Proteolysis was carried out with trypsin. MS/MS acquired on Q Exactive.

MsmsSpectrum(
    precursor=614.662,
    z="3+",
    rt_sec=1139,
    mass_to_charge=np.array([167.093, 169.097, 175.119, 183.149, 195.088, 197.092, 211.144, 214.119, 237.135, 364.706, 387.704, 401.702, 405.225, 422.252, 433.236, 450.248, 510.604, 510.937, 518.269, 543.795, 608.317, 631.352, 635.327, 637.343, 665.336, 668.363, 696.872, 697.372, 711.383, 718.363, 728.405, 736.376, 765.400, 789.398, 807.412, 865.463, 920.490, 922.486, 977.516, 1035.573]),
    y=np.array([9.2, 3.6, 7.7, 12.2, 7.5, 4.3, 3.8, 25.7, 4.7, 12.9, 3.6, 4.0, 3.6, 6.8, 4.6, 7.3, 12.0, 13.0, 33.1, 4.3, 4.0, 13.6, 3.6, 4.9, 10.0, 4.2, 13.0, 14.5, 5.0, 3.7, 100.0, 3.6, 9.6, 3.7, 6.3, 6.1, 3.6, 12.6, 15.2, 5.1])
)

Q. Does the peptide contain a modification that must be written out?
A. No, none to report.

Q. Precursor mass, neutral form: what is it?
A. Neutral mass = 3 × (m/z − 1.00728) = 1840.964 Da.

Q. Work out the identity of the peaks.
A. 175.119 [y1 +R] | 518.269 [y6] | 631.352 [y7 +I] | 728.405 [y8 +P] | 364.706 [y8^2] | 865.463 [y9 +H] | 433.236 [y9^2] | 922.486 [y10 +G] | 1035.573 [y11 +L] | 668.363 [y15^2] | 696.872 [y16^2 +G] | 765.400 [y17^2 +H] | 510.604 [y17^3] | 214.119 [b2 +VN] | 450.248 [b4 +VH] | 635.327 [b7 +GGA] | 736.376 [b8 +T] | 807.412 [b9 +A] | 920.490 [b10 +L] | 977.516 [b11 +G] | 711.383 [y8-NH3] | 197.092 [b2-NH3] | 718.363 [b8-H2O] | 789.398 [b9-H2O] | 422.252 [a4] | 167.093 [int. HG-CO] | 183.149 [int. PI-CO] | 195.088 [int. HG] | 211.144 [int. PI] | 237.135 [int. VH] | 405.225 [int. LGHP] | 510.937 [y17^3 M+1] | 697.372 [y16^2 M+1]

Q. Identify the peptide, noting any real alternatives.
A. VNVHGGATALGHPIGASGAR
Chance of being right: 99%